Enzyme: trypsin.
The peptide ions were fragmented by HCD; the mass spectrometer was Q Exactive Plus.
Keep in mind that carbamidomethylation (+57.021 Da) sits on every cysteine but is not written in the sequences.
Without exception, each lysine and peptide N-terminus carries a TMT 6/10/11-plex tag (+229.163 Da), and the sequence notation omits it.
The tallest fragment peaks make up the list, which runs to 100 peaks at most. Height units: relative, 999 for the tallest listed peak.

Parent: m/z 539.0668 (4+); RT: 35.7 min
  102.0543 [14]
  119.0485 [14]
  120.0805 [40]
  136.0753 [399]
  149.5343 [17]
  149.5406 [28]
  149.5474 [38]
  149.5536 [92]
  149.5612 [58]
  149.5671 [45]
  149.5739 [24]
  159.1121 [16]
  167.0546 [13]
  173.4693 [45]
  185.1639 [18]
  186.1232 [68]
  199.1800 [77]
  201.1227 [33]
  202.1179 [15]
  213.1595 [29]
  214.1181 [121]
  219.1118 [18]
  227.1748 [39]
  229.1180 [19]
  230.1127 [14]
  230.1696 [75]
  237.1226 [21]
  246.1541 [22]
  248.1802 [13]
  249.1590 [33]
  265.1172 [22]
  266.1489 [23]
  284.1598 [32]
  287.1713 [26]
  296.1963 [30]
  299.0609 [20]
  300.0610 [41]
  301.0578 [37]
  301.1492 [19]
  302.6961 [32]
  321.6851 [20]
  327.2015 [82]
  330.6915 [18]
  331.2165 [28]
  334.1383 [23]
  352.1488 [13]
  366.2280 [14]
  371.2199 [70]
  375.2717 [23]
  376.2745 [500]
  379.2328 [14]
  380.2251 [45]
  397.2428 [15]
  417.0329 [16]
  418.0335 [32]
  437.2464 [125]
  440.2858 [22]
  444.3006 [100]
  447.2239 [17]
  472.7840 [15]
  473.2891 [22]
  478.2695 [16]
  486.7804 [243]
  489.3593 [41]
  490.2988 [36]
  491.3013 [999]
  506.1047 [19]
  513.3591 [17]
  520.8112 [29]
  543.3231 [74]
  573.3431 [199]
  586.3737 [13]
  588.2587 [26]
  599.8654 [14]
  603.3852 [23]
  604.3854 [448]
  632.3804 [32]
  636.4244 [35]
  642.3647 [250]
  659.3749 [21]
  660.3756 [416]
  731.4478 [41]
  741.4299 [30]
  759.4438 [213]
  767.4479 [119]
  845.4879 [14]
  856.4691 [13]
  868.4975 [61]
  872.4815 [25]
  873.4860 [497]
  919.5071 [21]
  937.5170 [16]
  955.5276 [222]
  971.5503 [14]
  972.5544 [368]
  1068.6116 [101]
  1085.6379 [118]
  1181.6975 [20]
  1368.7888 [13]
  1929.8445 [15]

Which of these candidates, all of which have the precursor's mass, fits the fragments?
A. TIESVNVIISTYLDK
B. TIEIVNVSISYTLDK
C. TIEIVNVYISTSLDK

A - TIESVNVIISTYLDK.

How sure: near certain
Interpreted peaks:
102.0543,imm(E)
136.0753,imm(Y)
185.1639,internal VI-CO
186.1232,internal VN-CO
199.1800,internal II-CO
201.1227,internal IS
213.1595,internal VI
214.1181,internal VN
227.1748,internal II
229.1180,internal LD
230.1696,whole tag
237.1226,internal TY-CO
246.1541,y2++
265.1172,internal TY
301.1492,internal SVN
302.6961,y3++
327.2015,internal NVI
331.2165,b1
334.1383,internal STY-H2O
352.1488,internal STY
376.2745,y1
440.2858,internal NVII
444.3006,b2
473.2891,y2-H2O
478.2695,y6++
491.3013,y2
573.3431,b3
586.3737,y3-H2O
604.3854,y3
632.3804,a4
642.3647,b4-H2O
660.3756,b4
731.4478,a5
741.4299,b5-H2O
759.4438,b5
767.4479,y4
845.4879,a6
868.4975,y5
873.4860,b6
937.5170,y6-H2O
955.5276,y6
972.5544,b7
1068.6116,y7
1085.6379,b8
1181.6975,y8
1368.7888,b11-H2O